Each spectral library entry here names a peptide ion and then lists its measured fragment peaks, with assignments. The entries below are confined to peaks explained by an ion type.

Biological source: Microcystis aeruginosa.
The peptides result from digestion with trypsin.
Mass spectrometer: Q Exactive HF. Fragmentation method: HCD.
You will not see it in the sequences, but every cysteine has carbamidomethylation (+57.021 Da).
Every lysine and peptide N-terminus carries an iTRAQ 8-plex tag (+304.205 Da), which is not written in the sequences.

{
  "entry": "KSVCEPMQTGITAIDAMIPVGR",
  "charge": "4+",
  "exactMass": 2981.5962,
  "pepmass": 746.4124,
  "data": [[101.07, 33, "Q immonium"], [102.06, 16, "E immonium"], [175.12, 39, "y1"], [254.15, 25, "int PVG"], [272.16, 20, "int TGI"], [300.15, 25, "int AID"], [305.21, 31, "intact tag"], [369.26, 20, "b1++"], [411.24, 22, "y4-NH3"], [428.26, 94, "y4"], [462.30, 17, "b3++"], [541.35, 24, "y5"], [606.84, 100, "b5++"], [655.36, 41, "b6++"], [672.38, 34, "y6"], [720.89, 54, "b7++"], [743.42, 37, "y7"], [784.92, 33, "b8++"], [826.43, 16, "b9-H2O++"], [835.44, 16, "b9++"], [855.45, 28, "b10-NH3++"], [858.44, 77, "y8"], [863.96, 48, "b10++"], [971.53, 25, "y9"], [1143.62, 17, "y11"]]
}
Probability: 0.90

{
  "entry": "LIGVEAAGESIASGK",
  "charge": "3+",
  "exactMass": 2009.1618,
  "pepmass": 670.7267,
  "data": [[102.06, 45, "E immonium"], [129.07, 9, "int AG"], [129.10, 11, "int GV-CO"], [157.10, 11, "int GV"], [159.08, 11, "int AS"], [173.13, 28, "int SI-CO"], [187.07, 33, "int GE"], [201.12, 18, "int SI"], [256.09, 35, "int GES-H2O"], [258.11, 10, "int AGE"], [274.10, 13, "int GES"], [286.14, 9, "int GVE"], [305.21, 33, "intact tag"], [390.30, 12, "a1"], [418.29, 100, "b1"], [451.32, 61, "y1"], [508.34, 61, "y2"], [531.38, 71, "b2"], [588.40, 50, "b3"], [595.37, 79, "y3"], [648.40, 9, "y4-H2O"], [666.41, 86, "y4"], [687.47, 48, "b4"], [779.49, 9, "y5"], [816.51, 64, "b5"], [866.52, 9, "y6"], [887.55, 49, "b6"], [958.58, 38, "b7"], [1015.60, 22, "b8"], [1144.65, 11, "b9"], [1213.67, 29, "b10-H2O"], [1231.69, 10, "b10"]]
}
Probability: 0.99

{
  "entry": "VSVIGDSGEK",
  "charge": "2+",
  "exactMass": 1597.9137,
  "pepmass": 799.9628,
  "data": [[305.21, 41, "intact tag"], [376.28, 21, "a1"], [404.28, 100, "b1"], [451.31, 47, "y1"], [473.30, 7, "b2-H2O"], [491.31, 11, "b2"], [572.37, 5, "b3-H2O"], [590.38, 11, "b3"], [703.46, 6, "b4"], [724.41, 14, "y4"], [875.52, 6, "b6"], [878.44, 6, "y6-H2O"], [896.46, 8, "y6"], [1195.65, 7, "y9"]]
}
Probability: 0.99

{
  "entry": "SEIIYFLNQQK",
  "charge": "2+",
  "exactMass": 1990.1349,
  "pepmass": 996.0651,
  "data": [[101.07, 26, "Q immonium"], [136.08, 61, "Y immonium"], [305.21, 67, "intact tag"], [392.24, 33, "b1"], [451.31, 96, "y1"], [493.29, 10, "a2"], [521.28, 100, "b2"], [562.34, 10, "y2-NH3"], [606.37, 30, "a3"], [634.37, 90, "b3"], [690.40, 21, "y3-NH3"], [747.45, 69, "b4"], [821.47, 10, "y4"], [910.51, 50, "b5"], [1057.57, 26, "b6"], [1170.65, 11, "b7"]]
}
Probability: 0.90